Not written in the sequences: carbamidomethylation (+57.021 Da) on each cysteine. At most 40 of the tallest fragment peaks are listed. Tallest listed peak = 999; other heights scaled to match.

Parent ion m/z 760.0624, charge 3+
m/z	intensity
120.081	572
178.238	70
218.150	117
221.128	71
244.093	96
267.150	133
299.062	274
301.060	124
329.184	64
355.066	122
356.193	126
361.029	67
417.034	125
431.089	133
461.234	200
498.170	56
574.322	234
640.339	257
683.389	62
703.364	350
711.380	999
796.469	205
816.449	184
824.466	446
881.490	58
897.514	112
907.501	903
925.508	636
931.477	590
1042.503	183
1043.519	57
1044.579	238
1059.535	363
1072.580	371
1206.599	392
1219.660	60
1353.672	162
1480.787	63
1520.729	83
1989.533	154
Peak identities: 218.150 [y2 +AK] | 461.234 [y4 +NE] | 574.322 [y5 +L] | 703.364 [y6 +E] | 816.449 [y7 +I] | 931.477 [y8 +D] | 1059.535 [y9 +Q] | 1206.599 [y10 +F] | 1353.672 [y11 +F] | 640.339 [b6] | 711.380 [b7 +A] | 356.193 [b7^2+] | 824.466 [b8 +I] | 925.508 [b9 +T] | 1072.580 [b10 +F] | 1219.660 [b11 +F] | 329.184 [y3-H2O] | 1042.503 [y9-NH3] | 907.501 [b9-H2O] | 683.389 [a7] | 796.469 [a8] | 897.514 [a9] | 244.093 [QD internal] | 120.081 [imm(F)]
Call: LRDSPAAITFFQDIELNEAK (almost certain, 99%)
Chemical formula: C102H160N26O33 | Calculated mass: 2277.1641 Da | Bonds covered: 12 of 19 | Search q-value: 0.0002

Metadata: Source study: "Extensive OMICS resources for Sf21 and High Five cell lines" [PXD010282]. Species in the dataset: Spodoptera frugiperda and Trichoplusia ni. Sample details: strain: High Five; material: cells; extract: tryptic peptides, high pH reversed-phase prefractionated; method: MaxQuant Andromeda peak list, HCD FTMS. The protease here was trypsin. Peaks come from MaxQuant's processed lists, in which most multiply charged fragments are given as 1+.